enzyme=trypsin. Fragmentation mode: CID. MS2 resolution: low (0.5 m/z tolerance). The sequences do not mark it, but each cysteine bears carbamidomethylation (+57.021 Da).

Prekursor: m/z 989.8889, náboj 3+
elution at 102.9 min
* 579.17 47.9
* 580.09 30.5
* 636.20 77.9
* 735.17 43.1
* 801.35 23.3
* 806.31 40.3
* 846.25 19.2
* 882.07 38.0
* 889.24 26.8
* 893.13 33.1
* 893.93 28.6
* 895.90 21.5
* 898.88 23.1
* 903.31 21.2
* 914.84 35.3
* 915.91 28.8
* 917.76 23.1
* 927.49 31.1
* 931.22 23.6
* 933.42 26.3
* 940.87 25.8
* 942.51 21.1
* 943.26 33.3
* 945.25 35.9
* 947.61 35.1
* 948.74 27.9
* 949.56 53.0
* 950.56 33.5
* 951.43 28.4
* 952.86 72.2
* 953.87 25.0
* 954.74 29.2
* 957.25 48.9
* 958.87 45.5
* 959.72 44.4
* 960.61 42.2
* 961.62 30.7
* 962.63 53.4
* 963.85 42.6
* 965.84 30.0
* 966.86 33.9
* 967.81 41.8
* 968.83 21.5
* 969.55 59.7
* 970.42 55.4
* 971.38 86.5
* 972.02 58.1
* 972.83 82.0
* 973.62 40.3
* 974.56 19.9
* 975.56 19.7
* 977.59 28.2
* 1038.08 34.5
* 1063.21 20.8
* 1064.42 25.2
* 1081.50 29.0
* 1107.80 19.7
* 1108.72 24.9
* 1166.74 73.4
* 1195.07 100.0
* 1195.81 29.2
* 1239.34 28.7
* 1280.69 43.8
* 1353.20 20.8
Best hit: EGASLVEVVQQVKPDVLLGLSAVGGLFSR
Chance of being right: 0.70
Precursor neutral mass: 2966.645 Da
Fragment ions: 579.17 = y5, 636.20 = y6, 735.17 = y7, 801.35 = y16++, 806.31 = y8, 893.13 = y9, 914.84 = y18++, 952.86 = b18++, 1038.08 = b20++, 1081.50 = b21++, 1166.74 = b23++, 1195.07 = b24++, 1280.69 = b26++